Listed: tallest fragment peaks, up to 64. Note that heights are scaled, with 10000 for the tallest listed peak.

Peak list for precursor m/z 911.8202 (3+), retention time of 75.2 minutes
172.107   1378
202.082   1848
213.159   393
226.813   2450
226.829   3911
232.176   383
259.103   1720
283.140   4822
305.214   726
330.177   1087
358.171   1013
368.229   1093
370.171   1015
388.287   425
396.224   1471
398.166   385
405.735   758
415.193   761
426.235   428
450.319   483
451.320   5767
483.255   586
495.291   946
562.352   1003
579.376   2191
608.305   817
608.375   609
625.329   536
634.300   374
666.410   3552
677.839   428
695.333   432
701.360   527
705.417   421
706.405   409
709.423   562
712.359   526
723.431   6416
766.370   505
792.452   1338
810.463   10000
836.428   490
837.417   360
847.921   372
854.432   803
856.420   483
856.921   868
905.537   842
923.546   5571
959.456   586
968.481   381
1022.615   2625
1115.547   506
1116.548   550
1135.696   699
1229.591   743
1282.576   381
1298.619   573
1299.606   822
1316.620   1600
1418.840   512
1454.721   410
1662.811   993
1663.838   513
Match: NSGVGPLSAANFNSPGQIVISGSQK[+304.2071], probability 99%
Elemental formula: C112[13C]7H194N32[15N]2O39
Calculated monoisotopic mass: 2732.4418 Da
Share of listed intensity explained: 79%
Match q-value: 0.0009
Organism: Bdellovibrio bacteriovorus
Measured neutral mass: 2732.439 Da
Explained peaks: 451.320 -> y(1) | 579.376 -> y(2) | 666.410 -> y(3) | 723.431 -> y(4) | 810.463 -> y(5) | 405.735 -> y(5)^2+ | 923.546 -> y(6) | 1022.615 -> y(7) | 1135.696 -> y(8) | 709.423 -> y(11)^2+ | 202.082 -> b(2) | 259.103 -> b(3) | 358.171 -> b(4) | 415.193 -> b(5) | 625.329 -> b(7) | 712.359 -> b(8) | 854.432 -> b(10) | 968.481 -> b(11) | 1115.547 -> b(12) | 1229.591 -> b(13) | 1316.620 -> b(14) | 562.352 -> y(2)-NH3 | 705.417 -> y(4)-H2O | 706.405 -> y(4)-NH3 | 792.452 -> y(5)-H2O | 905.537 -> y(6)-H2O | 398.166 -> b(5)-NH3 | 608.305 -> b(7)-NH3 | 695.333 -> b(8)-NH3 | 766.370 -> b(9)-NH3 | 836.428 -> b(10)-H2O | 1298.619 -> b(14)-H2O | 1299.606 -> b(14)-NH3 | 330.177 -> a(4) | 213.159 -> internal IV | 283.140 -> internal PGQ | 370.171 -> internal SPGQ | 396.224 -> internal PGQI | 495.291 -> internal PGQIV | 608.375 -> internal PGQIVI | 305.214 -> whole tag | 1116.548 -> b(12) isotope

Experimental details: Protease: trypsin. Note that the instrument was Orbitrap Fusion Lumos.